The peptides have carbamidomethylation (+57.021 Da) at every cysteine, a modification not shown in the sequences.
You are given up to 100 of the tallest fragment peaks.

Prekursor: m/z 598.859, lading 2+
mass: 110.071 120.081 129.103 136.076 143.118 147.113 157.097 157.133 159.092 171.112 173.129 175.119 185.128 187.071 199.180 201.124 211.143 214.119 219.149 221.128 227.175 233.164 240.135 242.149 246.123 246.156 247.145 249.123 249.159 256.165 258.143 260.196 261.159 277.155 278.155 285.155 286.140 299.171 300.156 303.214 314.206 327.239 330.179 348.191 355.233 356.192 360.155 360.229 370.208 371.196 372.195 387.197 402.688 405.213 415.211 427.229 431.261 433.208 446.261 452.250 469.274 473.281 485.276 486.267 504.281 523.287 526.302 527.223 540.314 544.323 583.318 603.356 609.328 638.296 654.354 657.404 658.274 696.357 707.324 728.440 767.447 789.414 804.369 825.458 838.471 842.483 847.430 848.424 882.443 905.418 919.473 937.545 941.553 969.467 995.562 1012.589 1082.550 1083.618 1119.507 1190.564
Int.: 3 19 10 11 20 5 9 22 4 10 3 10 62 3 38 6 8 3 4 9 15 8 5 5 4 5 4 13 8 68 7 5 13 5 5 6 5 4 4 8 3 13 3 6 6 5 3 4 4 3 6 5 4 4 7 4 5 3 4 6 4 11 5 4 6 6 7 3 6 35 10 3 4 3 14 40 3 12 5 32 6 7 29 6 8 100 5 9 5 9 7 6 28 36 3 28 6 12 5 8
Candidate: IAAVNALANLAR [very high]
Modifications: none | Elemental formula: C52H93N17O15 | Monoisotopic mass: 1195.7037 Da | Matched intensity: 52% | Cleavages seen: 11 of 11 | Observed mass: 1195.703 Da | Residues the ladder does not order: none
Peak annotations:
143.118 → internal AV-CO
157.133 → a(2)
171.112 → internal AV
175.119 → y(1)
185.128 → b(2)
214.119 → internal VN
242.149 → internal AAV
246.156 → y(2)
256.165 → b(3)
285.155 → internal AVN
299.171 → internal NAL
327.239 → a(4)
355.233 → b(4)
356.192 → internal AAVN
370.208 → internal NALA
452.250 → b(5)-NH3
469.274 → b(5)
473.281 → y(4)
523.287 → b(6)-NH3
540.314 → b(6)
544.323 → y(5)
657.404 → y(6)
728.440 → y(7)
825.458 → y(8)-NH3
838.471 → b(9)
842.483 → y(8)
941.553 → y(9)
995.562 → y(10)-NH3
1012.589 → y(10)
1083.618 → y(11)
Looks chimeric with: VGVTFVADVTPYEHMK (3+, m/z 598.30): y(1) 147.113, b(2) 157.097, y(2) 278.155, y(3) 415.211, b(5) 504.281, b(8) 789.414, y(6) 804.369, y(7) 905.418, y(9) 1119.507

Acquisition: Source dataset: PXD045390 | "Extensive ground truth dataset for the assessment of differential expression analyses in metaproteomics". The protease here was trypsin. Instrument: Orbitrap Exploris 480 (fragmentation by HCD).